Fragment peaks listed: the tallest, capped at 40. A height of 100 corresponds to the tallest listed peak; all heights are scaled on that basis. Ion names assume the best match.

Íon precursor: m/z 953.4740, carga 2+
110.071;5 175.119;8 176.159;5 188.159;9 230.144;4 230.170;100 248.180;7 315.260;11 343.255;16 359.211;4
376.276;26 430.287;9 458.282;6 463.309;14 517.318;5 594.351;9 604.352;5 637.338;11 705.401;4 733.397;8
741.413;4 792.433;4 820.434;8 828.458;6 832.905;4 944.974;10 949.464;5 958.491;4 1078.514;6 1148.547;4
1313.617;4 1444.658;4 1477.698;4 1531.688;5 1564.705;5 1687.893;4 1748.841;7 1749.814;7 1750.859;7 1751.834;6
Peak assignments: 376.276 (y1 +K[TMT6plex]), 463.309 (y2 +S), 594.351 (y3 +M), 741.413 (y4 +F), 828.458 (y5 +S), 343.255 (b1 +[TMT6plex]-L), 430.287 (b2 +S), 517.318 (b3 +S), 604.352 (b4 +S), 733.397 (b5 +E), 820.434 (b6 +S), 949.464 (b7 +E), 1078.514 (b8 +E), 315.260 (a1), 705.401 (a5), 792.433 (a6), 944.974 (precursor-NH3^2), 230.170 (tag ion)
First choice: [TMT6plex]-LSSSESEESFMSK[TMT6plex] (prob. 99%)
Molecular formula: C75[13C]8H134N16[15N]2O30S
Calculated monoisotopic mass: 1904.9443 Da
Precursor mass error: -5.7 ppm
Explained intensity: 67%
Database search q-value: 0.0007
Protein match: Remodeling and spacing factor 1 (Rsf1, E9PWW9)
Protein's organism: Mus musculus
Precursor neutral mass: 1904.933 Da

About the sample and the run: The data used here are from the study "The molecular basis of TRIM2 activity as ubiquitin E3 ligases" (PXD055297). Organisms in this study: Homo sapiens and Mus musculus. Recorded for this sample: method: TMT isobaric labelling, high pH reversed-phase fractionation, nanoLC-MS/MS DDA; fraction: fraction 10. Digested with trypsin. How were the ions fragmented? By HCD.